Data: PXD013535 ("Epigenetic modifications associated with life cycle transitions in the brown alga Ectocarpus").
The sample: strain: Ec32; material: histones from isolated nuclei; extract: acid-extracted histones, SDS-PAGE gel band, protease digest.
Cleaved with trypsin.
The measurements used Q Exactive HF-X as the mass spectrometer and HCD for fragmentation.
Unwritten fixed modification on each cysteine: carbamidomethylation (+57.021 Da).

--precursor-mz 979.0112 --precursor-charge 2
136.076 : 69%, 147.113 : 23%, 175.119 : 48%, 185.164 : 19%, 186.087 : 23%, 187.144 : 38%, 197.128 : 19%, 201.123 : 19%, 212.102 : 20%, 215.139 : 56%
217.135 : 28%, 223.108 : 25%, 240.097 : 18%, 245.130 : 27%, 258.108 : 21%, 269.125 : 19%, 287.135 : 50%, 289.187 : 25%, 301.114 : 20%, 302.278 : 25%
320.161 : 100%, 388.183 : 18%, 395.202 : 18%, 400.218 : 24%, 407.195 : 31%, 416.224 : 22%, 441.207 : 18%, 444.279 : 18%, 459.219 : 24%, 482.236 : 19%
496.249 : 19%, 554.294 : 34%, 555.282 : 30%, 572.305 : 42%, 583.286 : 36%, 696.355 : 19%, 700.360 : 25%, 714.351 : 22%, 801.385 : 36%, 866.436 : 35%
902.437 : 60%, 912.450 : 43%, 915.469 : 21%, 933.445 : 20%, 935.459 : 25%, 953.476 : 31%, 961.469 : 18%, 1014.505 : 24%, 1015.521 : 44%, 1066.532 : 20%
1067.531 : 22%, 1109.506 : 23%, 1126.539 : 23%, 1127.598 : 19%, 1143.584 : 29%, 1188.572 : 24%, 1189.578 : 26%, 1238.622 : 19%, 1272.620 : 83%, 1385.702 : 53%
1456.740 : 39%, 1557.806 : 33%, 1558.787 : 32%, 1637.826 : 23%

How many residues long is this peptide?
Length: 19 residues.

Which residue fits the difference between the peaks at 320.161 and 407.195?
The interval measures 87.034 and matches serine (S), residue mass 87.032.

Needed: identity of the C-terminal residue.
Residue: glycine (G).

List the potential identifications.
* LTGQTAIEQLTSGHLSPFG: fairly confident

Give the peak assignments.
- 186.087: internal GQ
- 187.144: a2
- 197.128: b2-H2O
- 201.123: internal LS
- 215.139: b2
- 217.135: internal PF-CO
- 223.108: y2
- 240.097: internal EQ-H2O
- 245.130: internal PF
- 258.108: internal EQ
- 269.125: internal TGQ-H2O
- 287.135: internal TGQ
- 320.161: y3
- 388.183: internal TGQT
- 395.202: internal SGHL
- 400.218: b4
- 407.195: y4
- 554.294: b6-H2O
- 555.282: b6-NH3
- 572.305: b6
- 696.355: y7-H2O
- 714.351: y7
- 801.385: y8
- 902.437: y9
- 1015.521: y10
- 1126.539: y11-NH3
- 1143.584: y11
- 1272.620: y12
- 1385.702: y13
- 1456.740: y14
- 1557.806: y15

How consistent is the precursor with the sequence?
Computed m/z 979.0049, giving +6.4 ppm error.

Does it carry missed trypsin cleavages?
Zero.